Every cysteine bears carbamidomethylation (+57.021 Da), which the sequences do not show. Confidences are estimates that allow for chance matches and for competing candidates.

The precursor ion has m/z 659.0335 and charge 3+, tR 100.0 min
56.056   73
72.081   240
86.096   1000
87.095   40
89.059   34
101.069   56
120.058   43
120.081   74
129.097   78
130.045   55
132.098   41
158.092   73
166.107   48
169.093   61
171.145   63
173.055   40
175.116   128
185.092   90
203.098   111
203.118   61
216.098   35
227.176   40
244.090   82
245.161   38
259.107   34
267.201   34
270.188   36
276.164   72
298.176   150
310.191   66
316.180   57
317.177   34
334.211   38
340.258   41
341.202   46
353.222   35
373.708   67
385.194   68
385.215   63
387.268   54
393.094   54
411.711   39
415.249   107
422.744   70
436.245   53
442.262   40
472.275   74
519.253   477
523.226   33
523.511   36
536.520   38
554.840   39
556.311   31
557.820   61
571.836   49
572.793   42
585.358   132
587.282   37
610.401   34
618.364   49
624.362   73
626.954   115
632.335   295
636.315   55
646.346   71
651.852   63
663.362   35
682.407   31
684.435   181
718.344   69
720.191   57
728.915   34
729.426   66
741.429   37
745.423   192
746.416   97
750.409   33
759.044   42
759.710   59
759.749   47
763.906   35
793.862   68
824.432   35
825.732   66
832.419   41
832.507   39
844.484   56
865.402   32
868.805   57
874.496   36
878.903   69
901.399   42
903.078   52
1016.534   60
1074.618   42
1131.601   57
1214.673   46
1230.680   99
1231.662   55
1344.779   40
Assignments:
- y1 +R, 175.116
- y2 +T, 276.164
- y5 +GAD, 519.253
- y6 +L, 632.335
- y7 +I, 745.423
- y8 +V, 844.484
- y8++, 422.744
- y10 +DG, 1016.534
- y11++ +Q, 572.793
- y12++ +F, 646.346
- b4, 415.249
- b5 +G, 472.275
- b6 +L, 585.358
- b7 +V, 684.435
- b11, 1131.601
- b12 +V, 1230.680
- y1-NH3, 158.092
- b2-H2O, 185.092
- b3-H2O, 298.176
- internal DG, 173.055
- internal QD-CO, 216.098
- internal IL, 227.176
- internal QD, 244.090
- V immonium, 72.081
- L/I immonium, 86.096
- F immonium, 120.081
Proposed sequence: TTIVGLVFQDGVILGADTR [high]
Elemental formula: C88H147N23O28 | Share of listed intensity explained: 51% | Bond coverage: 12 of 18 | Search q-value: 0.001 | Source protein: Proteasome subunit beta (L484_017699, W9SWZ3) | Position in protein: 40-58 | Cleavage: one end was not made by the enzyme

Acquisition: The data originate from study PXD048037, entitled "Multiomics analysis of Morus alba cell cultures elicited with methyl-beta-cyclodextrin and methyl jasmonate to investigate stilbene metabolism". Source species: Morus alba. Recorded for this sample: material: suspension culture cells; extract: total protein, phenol extraction, tryptic digest; time: 24 h. The protein sample was treated with trypsin for digestion. MS2 spectra: CID, acquired on 6550 iFunnel Q-TOF LC/MS.